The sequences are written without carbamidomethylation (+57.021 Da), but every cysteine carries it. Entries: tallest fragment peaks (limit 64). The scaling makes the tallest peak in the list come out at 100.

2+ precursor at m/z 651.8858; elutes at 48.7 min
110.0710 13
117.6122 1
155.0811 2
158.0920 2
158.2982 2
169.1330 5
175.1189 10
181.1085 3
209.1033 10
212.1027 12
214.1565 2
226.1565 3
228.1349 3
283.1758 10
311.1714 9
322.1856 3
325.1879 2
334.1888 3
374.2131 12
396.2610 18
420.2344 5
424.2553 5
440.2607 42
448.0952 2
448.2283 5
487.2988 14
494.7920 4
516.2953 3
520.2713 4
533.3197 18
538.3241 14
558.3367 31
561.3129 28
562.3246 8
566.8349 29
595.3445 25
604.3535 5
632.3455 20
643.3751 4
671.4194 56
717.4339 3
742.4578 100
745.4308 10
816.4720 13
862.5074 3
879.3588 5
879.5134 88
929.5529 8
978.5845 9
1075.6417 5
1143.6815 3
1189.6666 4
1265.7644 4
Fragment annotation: 175.1189 (y_1 +R); 374.2131 (y_3 +QA); 487.2988 (y_4 +I); 558.3367 (y_5 +A); 671.4194 (y_6 +L); 742.4578 (y_7 +A); 879.5134 (y_8 +H); 440.2607 (y_8^2+); 978.5845 (y_9 +V); 1075.6417 (y_10 +P); 538.3241 (y_10^2+); 566.8349 (y_11^2+ +G); 1189.6666 (y_12 +G); 595.3445 (y_12^2+); 228.1349 (b_3 +LGG); 325.1879 (b_4 +P); 424.2553 (b_5 +V); 561.3129 (b_6 +H); 632.3455 (b_7 +A); 745.4308 (b_8 +L); 816.4720 (b_9 +A); 929.5529 (b_10 +I); 158.0920 (y_1-NH3); 396.2610 (a_5); 533.3197 (a_6); 604.3535 (a_7); 643.3751 (prec-NH3^2+); 155.0811 (internal-GP); 181.1085 (internal-HA-CO); 209.1033 (internal-HA); 212.1027 (internal-GGP); 311.1714 (internal-GGPV); 322.1856 (internal-HAL); 334.1888 (internal-PVH); 110.0710 (Imm-H)
Candidate peptides: {"LGGPVHALAIQAR": "99%"}
PTMs: none
Elemental formula: C58H99N19O15
Calculated mass: 1301.7568 Da
Mass error: +0.2 ppm
Intensity explained: 90%
Bond coverage: 11 of 12
Protein: BolA-like protein 1 (BOLA1, Q9Y3E2)
Organism: Homo sapiens
Observed mass: 1301.757 Da

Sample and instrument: Sample organism: Homo sapiens. Fragmentation technique: HCD.